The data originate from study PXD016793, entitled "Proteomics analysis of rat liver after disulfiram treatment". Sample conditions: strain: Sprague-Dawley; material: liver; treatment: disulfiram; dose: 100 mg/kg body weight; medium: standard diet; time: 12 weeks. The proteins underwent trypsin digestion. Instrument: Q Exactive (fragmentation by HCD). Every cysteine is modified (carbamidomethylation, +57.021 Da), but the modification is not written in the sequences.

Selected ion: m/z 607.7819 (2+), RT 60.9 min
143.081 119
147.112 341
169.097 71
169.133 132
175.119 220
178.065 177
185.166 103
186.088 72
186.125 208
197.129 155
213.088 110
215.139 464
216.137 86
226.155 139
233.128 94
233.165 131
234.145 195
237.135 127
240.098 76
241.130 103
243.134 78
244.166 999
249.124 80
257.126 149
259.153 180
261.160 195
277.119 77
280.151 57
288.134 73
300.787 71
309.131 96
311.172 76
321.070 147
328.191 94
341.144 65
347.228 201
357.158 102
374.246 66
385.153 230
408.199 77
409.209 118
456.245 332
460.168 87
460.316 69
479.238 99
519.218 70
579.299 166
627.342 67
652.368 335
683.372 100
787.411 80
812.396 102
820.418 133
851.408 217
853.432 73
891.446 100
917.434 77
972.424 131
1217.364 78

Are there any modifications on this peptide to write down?
Nope.

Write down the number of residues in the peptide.
10 residues long.

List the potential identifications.
#1 EICCPVPDPK (0.99)

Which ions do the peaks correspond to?
244.166 → y_2
215.139 → a_2
147.112 → y_1
652.368 → y_6
456.245 → y_4
385.153 → b_3-H2O
226.155 → y_2-H2O
972.424 → y_8
409.209 → int PVPD
812.396 → y_7
357.158 → int CPV
243.134 → b_2